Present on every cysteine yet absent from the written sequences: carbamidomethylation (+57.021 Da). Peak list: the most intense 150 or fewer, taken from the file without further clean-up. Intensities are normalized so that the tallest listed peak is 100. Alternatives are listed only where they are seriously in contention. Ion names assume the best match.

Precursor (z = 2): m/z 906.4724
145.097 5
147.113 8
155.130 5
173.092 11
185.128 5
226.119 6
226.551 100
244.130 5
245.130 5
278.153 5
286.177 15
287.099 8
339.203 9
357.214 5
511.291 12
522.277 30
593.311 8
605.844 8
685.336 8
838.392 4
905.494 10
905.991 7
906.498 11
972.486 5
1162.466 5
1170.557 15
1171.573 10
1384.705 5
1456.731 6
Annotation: 147.113 y1 +K; 278.153 y2 +M; 522.277 y4 +PF; 685.336 y5 +Y; 1170.557 y10; 1384.705 y12 +TI; 173.092 b2 +TA; 286.177 b3 +L; 357.214 b4 +A; 339.203 b4-H2O; 511.291 b6-H2O; 145.097 a2; 185.128 int AL; 226.119 int AAT-H2O; 244.130 int AAT; 245.130 int PF
Candidates, best first:
1. TALAATIAQASQYPFMK (confidence 99%)
Mass error: +0.8 ppm | Bonds covered: 9 of 16 | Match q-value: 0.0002 | Order not shown by the fragments: T1-A2, T6-I7, A8-Q12, P14-F15

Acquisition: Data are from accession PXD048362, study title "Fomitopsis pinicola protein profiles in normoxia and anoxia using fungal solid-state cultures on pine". Organism of origin: Fomitopsis pinicola. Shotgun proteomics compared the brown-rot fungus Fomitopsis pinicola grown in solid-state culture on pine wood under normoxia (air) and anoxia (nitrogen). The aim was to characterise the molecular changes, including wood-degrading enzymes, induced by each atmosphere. Digestion was done with trypsin. Data acquired on Orbitrap Exploris 480.